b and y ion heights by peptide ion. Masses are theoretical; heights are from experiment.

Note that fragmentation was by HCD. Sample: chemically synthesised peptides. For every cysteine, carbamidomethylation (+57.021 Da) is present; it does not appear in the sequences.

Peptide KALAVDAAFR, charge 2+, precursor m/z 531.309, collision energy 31
175.119|71 y1 / 200.139|151 b2 / 313.223|133 b3 / 322.187|24 y2 / 339.682|4 y6²⁺
384.261|138 b4 / 393.224|31 y3 / 431.743|7 y8²⁺ / 464.262|366 y4 / 483.329|84 b5
579.289|378 y5 / 598.356|58 b6 / 669.393|8 b7 / 678.357|489 y6 / 740.430|26 b8
749.394|794 y7 / 862.478|999 y8 / 887.499|36 b9 / 933.515|926 y9

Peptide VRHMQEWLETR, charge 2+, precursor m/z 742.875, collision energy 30
175.119|316 y1 / 256.177|256 b2 / 276.167|999 y2 / 484.232|83 b7²⁺ / 615.290|308 y9²⁺
704.373|335 y5 / 781.377|247 b6 / 961.474|123 y7 / 1080.541|211 b8 / 1092.514|86 y8
1209.583|780 b9 / 1229.573|469 y9

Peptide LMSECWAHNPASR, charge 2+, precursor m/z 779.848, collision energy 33
175.119|182 y1 / 245.132|265 b2 / 262.151|103 y2 / 332.164|120 b3 / 333.188|47 y3
341.175|62 y6²⁺ / 376.694|22 y7²⁺ / 430.241|999 y4 / 461.206|64 b4 / 469.733|48 y8²⁺
544.284|741 y5 / 549.749|295 y9²⁺ / 565.231|22 b9²⁺ / 614.270|129 y10²⁺ / 621.237|40 b5
649.276|47 b11²⁺ / 657.786|705 y11²⁺ / 681.343|872 y6 / 723.306|310 y12²⁺ / 752.380|829 y7
807.316|26 b6 / 878.354|40 b7 / 938.459|486 y8 / 1015.412|108 b8 / 1098.490|370 y9
1129.455|139 b9 / 1227.532|130 y10 / 1297.545|55 b11 / 1314.564|421 y11 / 1384.577|18 b12
1445.605|32 y12

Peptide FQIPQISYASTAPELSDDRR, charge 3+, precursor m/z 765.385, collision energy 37
166.114|71 y2²⁺ / 175.119|445 y1 / 276.134|229 b2 / 331.220|539 y2 / 381.199|48 y6²⁺
389.218|111 b3 / 446.247|192 y3 / 494.246|211 y8²⁺ / 529.765|66 y9²⁺ / 580.289|46 y10²⁺
623.805|126 y11²⁺ / 659.323|231 y12²⁺ / 740.855|262 y13²⁺ / 761.390|49 y6 / 784.371|627 y14²⁺
840.913|358 y15²⁺ / 904.942|145 y16²⁺ / 953.469|999 y17²⁺ / 987.485|83 y8

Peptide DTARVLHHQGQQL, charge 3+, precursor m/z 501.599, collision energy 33
132.102|886 y1 / 217.082|465 b2 / 260.160|81 y2 / 465.749|265 b8²⁺ / 529.778|388 b9²⁺
530.288|171 y9²⁺ / 543.289|142 b5 / 558.289|579 b10²⁺ / 622.318|999 b11²⁺ / 656.373|197 b6
686.347|487 b12²⁺ / 793.432|360 b7 / 930.490|143 b8

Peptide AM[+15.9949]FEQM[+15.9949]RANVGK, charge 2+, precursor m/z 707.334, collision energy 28
147.113|251 y1 / 204.134|999 y2 / 219.080|596 b2 / 303.203|364 y3 / 366.148|160 b3
417.246|160 y4 / 488.283|94 y5 / 495.191|145 b4 / 556.237|253 b9²⁺ / 598.298|745 y10²⁺
605.771|162 b10²⁺ / 644.384|220 y6 / 671.816|213 y11²⁺ / 791.419|144 y7 / 919.478|350 y8
997.423|116 b8 / 1048.520|381 y9 / 1111.466|340 b9 / 1195.589|677 y10 / 1210.534|386 b10
1267.556|213 b11

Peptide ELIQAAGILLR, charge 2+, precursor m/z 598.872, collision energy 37
175.119|247 y1 / 243.134|613 b2 / 286.200|4 y5²⁺ / 288.203|79 y2 / 321.719|3 y6²⁺
356.218|53 b3 / 401.287|190 y3 / 421.266|5 y8²⁺ / 484.277|13 b4 / 514.371|59 y4
555.314|17 b5 / 571.393|434 y5 / 642.430|618 y6 / 683.372|3 b7 / 713.467|999 y7
841.525|841 y8 / 954.609|248 y9 / 1067.693|5 y10

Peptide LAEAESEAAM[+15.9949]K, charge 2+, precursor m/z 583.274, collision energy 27
147.113|83 y1 / 185.128|999 b2 / 294.148|161 y2 / 314.171|430 b3 / 326.652|15 y6²⁺
365.185|213 y3 / 385.208|227 b4 / 391.173|24 y7²⁺ / 426.692|19 y8²⁺ / 436.222|306 y4
491.213|175 y9²⁺ / 514.251|122 b5 / 526.732|106 y10²⁺ / 565.265|213 y5 / 601.283|33 b6
652.297|724 y6 / 730.325|28 b7 / 781.340|573 y7 / 801.362|33 b8 / 852.377|759 y8
872.400|31 b9 / 981.419|849 y9 / 1019.435|17 b10 / 1052.456|289 y10

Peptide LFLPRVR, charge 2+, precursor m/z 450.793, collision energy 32
175.119|404 y1 / 261.160|999 b2 / 264.174|370 y4²⁺ / 274.187|53 y2 / 320.716|387 y5²⁺
374.244|38 b3 / 394.250|379 y6²⁺ / 430.288|31 y3 / 527.341|744 y4 / 627.398|153 b5
640.425|364 y5 / 726.466|83 b6 / 787.494|192 y6

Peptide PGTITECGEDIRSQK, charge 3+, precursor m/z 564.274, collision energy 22
147.113|67 y1 / 155.081|200 b2 / 256.129|150 b3 / 316.198|355 y5²⁺ / 369.213|99 b4
373.711|49 y6²⁺ / 466.743|70 y8²⁺ / 470.261|51 b5 / 546.759|200 y9²⁺ / 599.304|61 b6
611.280|134 y10²⁺ / 631.389|37 y5 / 661.804|818 y11²⁺ / 718.346|335 y12²⁺ / 746.416|29 y6
768.870|585 y13²⁺ / 772.854|999 b14²⁺ / 797.380|948 y14²⁺ / 932.480|52 y8 / 1060.425|139 b10

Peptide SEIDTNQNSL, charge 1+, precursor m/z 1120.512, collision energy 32
217.082|999 b2 / 219.134|107 y2 / 330.166|332 b3 / 445.193|254 b4 / 461.235|110 y4
546.241|227 b5 / 660.284|271 b6 / 788.342|170 b7

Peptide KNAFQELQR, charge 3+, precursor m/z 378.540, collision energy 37
175.119|999 y1 / 243.145|169 b2 / 303.178|673 y2 / 314.182|361 b3 / 416.262|523 y3
461.251|174 b4 / 480.251|23 b8²⁺ / 545.304|492 y4 / 673.363|31 y5

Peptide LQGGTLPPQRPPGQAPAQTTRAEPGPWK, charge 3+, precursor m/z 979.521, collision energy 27
147.113|32 y1 / 242.150|166 b2 / 299.171|30 b3 / 356.193|12 b4 / 430.245|31 y3
457.241|54 b5 / 487.266|12 y4 / 570.325|110 b6 / 584.319|162 y5 / 719.875|72 y13²⁺
749.910|25 b15²⁺ / 755.394|25 y14²⁺ / 892.489|22 b9 / 944.987|61 y18²⁺ / 1023.037|25 y19²⁺
1048.590|24 b10 / 1135.593|84 y21²⁺ / 1177.122|192 b23²⁺ / 1184.120|999 y22²⁺ / 1240.661|104 y23²⁺
1254.159|19 b25²⁺ / 1291.185|41 y24²⁺ / 1319.696|26 y25²⁺ / 1348.207|231 y26²⁺ / 1395.725|19 b27²⁺
1438.744|39 y13 / 1498.812|13 b15